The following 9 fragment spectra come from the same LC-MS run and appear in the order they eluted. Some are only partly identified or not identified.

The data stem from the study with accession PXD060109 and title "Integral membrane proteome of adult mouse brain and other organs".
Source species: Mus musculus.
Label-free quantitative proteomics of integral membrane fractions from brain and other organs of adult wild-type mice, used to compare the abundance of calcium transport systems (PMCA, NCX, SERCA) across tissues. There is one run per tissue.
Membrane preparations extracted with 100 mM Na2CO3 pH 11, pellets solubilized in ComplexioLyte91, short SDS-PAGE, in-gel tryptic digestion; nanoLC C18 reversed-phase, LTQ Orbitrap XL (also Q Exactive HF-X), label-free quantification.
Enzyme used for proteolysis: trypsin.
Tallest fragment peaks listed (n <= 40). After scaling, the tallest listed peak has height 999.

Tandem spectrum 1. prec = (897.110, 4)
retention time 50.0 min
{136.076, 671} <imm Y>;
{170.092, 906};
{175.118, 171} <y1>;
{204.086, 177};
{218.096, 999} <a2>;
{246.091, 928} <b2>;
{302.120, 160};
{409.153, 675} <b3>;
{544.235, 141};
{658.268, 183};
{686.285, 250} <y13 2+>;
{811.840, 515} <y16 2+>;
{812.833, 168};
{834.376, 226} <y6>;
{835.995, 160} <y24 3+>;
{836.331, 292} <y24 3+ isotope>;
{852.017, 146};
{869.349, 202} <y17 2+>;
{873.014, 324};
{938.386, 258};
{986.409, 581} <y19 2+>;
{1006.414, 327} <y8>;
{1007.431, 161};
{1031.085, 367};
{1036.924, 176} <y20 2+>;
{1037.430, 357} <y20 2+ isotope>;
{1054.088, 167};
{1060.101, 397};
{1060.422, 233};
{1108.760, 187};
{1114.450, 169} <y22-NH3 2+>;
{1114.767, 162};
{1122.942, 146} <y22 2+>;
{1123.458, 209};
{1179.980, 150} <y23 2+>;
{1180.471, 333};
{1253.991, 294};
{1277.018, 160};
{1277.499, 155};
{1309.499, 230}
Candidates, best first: {"NMYSGGENVQM[Oxidation]NGDTPHDGGHGGGGHGDC[Carbamidomethyl]EELQR": 0.90}

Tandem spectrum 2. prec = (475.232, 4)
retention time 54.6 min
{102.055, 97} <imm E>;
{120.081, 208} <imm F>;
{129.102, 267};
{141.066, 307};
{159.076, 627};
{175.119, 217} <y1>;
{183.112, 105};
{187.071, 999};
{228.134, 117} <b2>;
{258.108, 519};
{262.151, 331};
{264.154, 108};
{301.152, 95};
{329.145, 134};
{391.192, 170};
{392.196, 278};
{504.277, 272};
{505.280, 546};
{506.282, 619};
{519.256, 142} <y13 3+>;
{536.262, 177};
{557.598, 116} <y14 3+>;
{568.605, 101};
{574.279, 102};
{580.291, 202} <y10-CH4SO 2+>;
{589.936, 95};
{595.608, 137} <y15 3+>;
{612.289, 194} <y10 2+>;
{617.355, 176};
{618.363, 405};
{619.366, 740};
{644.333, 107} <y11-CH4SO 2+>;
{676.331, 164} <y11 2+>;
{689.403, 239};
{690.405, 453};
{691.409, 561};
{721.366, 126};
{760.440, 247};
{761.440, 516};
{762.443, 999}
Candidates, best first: {"LNDGFKDEATVTEM[Oxidation]RR": 0.90}

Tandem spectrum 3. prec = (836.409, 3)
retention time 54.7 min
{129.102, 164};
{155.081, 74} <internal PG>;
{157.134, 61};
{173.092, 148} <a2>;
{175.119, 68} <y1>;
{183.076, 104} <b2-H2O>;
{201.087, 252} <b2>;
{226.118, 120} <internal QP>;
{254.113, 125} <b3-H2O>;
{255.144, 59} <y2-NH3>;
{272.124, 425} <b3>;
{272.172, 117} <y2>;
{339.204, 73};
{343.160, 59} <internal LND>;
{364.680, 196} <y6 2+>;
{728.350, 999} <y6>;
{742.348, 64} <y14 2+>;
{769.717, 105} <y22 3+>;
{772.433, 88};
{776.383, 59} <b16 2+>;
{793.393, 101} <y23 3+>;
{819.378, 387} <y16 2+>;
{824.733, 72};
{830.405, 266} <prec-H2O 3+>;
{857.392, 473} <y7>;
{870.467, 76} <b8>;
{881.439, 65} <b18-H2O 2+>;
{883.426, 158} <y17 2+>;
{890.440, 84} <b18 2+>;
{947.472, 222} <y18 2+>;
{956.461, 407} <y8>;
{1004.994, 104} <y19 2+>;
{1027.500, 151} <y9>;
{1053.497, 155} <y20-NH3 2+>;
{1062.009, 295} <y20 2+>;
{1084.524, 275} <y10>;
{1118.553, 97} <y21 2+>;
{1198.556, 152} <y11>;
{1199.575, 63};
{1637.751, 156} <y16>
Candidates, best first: {"EAALNDKKPGPGMNGAVEPC[Carbamidomethyl]AQPR": 0.99}

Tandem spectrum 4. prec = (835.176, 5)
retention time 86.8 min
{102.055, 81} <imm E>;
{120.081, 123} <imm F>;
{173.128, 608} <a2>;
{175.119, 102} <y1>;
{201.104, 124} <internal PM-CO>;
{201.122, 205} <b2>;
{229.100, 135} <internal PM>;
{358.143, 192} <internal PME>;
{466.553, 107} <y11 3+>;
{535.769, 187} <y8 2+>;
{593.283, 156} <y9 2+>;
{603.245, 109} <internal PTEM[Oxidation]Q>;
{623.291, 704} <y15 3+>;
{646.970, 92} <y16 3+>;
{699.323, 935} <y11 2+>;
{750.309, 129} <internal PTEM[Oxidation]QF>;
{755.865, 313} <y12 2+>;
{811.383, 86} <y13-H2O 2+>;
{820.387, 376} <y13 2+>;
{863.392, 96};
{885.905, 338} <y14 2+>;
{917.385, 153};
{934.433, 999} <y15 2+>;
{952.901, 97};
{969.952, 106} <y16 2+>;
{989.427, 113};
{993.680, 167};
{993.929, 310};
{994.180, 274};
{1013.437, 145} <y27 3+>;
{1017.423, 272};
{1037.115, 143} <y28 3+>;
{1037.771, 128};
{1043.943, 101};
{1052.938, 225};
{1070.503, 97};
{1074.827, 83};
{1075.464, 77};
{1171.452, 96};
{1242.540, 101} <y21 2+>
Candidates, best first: {"TVPTEM[Oxidation]QFLASSEGGHTEDAEAPMELPDDSKEEEHRR": 0.90}

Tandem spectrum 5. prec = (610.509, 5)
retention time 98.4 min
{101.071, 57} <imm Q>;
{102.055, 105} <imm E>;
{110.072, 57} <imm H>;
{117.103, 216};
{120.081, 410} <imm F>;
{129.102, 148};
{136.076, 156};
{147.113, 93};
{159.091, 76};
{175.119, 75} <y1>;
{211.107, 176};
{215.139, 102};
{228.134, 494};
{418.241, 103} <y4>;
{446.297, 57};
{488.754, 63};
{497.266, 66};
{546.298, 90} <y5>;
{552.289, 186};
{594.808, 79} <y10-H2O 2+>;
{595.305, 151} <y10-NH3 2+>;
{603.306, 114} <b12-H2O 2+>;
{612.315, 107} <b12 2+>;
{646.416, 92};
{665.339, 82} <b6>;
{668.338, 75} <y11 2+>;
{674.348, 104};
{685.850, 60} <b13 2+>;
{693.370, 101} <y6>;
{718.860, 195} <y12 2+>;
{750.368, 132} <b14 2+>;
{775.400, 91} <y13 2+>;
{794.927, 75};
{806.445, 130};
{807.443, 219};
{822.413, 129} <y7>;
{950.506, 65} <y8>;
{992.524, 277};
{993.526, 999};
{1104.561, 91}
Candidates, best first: {"AAHKQEPGLGFSFELTEQQKEFQATAR": 0.90}
Probable second peptide in the scan: VQWC[Carbamidomethyl]SLSVIK, 2+, precursor 610.33. Ions: y1 147.113, b2 228.134, y4 446.297, y6 646.416, y7 806.445, y8 992.524

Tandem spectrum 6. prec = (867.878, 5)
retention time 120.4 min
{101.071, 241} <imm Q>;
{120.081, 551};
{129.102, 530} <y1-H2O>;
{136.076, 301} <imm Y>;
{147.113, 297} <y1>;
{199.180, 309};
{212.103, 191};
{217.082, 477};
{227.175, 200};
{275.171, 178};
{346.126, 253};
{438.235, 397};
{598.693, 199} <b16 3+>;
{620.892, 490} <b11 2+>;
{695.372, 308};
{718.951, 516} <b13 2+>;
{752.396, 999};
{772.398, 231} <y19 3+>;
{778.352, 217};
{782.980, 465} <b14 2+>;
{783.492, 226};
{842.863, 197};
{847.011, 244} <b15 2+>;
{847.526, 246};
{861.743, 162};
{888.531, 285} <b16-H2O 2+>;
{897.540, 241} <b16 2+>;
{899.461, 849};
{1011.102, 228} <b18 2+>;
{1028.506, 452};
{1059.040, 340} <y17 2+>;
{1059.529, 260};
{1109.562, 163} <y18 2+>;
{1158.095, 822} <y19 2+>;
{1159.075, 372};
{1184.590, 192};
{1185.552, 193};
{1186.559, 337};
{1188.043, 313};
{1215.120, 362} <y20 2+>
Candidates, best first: {"KLIYTVVGRPIPVQQTLNPTSEQIEELHQTYLEELKK": 0.90}

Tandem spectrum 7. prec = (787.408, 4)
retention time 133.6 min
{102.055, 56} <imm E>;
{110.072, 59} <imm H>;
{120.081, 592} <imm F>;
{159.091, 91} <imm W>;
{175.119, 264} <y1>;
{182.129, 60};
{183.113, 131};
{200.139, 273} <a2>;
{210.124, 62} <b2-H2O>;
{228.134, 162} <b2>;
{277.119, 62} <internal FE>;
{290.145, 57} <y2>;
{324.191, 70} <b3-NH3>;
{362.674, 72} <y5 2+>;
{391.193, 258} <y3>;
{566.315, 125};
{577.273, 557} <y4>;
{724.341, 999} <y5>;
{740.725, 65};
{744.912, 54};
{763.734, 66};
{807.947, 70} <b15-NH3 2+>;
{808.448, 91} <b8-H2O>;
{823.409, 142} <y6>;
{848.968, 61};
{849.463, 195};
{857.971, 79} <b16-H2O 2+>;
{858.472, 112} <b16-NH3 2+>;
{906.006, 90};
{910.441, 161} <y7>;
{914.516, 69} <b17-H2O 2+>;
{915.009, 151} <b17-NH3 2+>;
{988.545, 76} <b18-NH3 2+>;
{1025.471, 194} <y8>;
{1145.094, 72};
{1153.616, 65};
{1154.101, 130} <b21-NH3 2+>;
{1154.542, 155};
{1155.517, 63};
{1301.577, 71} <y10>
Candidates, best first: {"QVIASDLVLHHPHALTLFEDSVFWTDR": 0.90}

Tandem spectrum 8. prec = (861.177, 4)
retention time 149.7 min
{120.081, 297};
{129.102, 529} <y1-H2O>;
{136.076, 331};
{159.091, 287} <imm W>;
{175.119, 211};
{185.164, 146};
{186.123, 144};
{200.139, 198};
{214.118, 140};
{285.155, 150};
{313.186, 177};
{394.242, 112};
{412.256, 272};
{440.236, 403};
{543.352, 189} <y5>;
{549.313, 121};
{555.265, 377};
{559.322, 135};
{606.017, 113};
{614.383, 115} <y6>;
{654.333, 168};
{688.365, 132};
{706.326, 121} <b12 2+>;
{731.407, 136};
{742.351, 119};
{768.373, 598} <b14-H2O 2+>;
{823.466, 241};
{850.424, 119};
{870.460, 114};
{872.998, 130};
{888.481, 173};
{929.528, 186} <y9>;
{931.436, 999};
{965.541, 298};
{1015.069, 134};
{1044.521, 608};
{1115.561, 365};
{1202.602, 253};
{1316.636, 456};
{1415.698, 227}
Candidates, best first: {"[Gln->pyro-Glu]-QHTASWMC[Carbamidomethyl]LSLLAALASSAGDTWASEVAPVLSK": 0.60}

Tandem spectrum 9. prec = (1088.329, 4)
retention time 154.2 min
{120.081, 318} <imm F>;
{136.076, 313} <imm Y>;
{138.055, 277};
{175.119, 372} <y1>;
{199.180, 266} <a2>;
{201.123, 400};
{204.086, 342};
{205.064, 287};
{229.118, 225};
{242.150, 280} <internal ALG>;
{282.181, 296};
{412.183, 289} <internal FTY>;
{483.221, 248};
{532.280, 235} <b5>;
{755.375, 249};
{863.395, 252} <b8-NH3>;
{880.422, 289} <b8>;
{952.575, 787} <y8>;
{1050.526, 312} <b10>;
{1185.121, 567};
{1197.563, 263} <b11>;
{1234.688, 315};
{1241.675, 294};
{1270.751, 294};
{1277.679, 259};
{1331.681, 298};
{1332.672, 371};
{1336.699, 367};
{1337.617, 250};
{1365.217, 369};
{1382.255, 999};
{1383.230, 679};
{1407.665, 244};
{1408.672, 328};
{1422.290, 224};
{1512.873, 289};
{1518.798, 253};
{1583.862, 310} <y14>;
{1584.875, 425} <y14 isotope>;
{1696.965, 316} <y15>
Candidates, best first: {"LISM[Oxidation]AYGQIGM[Oxidation]IQALGGFFTYFVILAENGFLPFHLLGIR": 0.60}